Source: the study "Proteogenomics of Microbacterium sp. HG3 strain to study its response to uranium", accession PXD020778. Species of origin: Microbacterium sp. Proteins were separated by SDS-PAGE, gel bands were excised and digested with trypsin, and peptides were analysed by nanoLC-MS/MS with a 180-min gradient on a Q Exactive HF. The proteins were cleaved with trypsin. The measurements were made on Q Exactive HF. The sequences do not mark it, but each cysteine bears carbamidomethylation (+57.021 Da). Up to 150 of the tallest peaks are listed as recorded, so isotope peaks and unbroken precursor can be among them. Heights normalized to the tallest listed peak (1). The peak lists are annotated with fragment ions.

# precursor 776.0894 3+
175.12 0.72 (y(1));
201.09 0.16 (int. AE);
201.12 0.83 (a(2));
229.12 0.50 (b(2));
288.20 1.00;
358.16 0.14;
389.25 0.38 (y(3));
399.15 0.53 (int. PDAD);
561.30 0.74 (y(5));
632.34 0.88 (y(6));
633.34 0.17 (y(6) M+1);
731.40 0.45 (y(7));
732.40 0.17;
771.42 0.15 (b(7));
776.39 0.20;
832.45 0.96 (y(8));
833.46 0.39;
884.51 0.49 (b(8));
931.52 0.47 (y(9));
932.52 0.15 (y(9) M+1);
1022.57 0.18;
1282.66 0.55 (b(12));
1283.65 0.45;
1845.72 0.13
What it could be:
#1 LDTLKAELPDADIVTVAGDLTR (confidence 99%)
Modified residues: none; Molecular formula: C101H172N26O36; Calculated monoisotopic mass: 2325.2428 Da; Error: +1.6 ppm; Matched intensity: 75%; Backbone bonds with an ion: 11 of 21; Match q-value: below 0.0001; Order not shown by the fragments: L1-D2, T3-E7, P9-D12, G18-D19, L20-T21